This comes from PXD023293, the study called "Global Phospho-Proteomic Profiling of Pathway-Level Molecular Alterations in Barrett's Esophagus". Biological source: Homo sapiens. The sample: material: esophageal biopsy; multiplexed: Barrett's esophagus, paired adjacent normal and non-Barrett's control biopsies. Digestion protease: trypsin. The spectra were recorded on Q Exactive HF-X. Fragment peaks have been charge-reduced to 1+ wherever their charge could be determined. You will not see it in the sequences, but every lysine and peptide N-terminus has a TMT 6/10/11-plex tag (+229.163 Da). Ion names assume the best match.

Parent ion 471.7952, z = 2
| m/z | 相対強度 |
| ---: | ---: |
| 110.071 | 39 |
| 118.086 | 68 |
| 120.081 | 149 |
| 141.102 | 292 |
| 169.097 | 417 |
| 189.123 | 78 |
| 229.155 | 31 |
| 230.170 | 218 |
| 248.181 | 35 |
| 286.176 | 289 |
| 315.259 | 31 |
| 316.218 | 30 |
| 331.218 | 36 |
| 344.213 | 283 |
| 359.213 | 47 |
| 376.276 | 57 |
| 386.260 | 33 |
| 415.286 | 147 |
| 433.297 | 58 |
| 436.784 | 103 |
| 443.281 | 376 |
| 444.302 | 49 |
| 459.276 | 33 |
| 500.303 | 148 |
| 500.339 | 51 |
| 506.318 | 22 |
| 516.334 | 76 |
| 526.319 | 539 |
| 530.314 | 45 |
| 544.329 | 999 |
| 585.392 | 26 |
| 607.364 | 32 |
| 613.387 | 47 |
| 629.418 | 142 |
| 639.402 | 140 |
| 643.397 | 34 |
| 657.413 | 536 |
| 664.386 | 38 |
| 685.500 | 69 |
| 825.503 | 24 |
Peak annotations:
118.086,y1
189.123,y2
286.176,y3
500.303,y5
344.213,b1
443.281,b2
544.329,b3
657.413,b4
825.503,b6
526.319,b3-H2O
639.402,b4-H2O
316.218,a1
415.286,a2
516.334,a3
629.418,a4
141.102,int PA-CO
169.097,int PA
230.170,intact tag
Call: NVTLPAV
Match confidence: secure, 99%
Mods: only the fixed ones | Molecular formula: C40[13C]4H76N9[15N]O12 | Mass error: +1.0 ppm | Explained intensity: 82% | Cleavages seen: 6 of 6 | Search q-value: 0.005 | Protein: Large ribosomal subunit protein uL4 (RPL4, P36578) | Protein's organism: Homo sapiens | Neutral mass: 941.576 Da | Order not fixed by the main ion series: none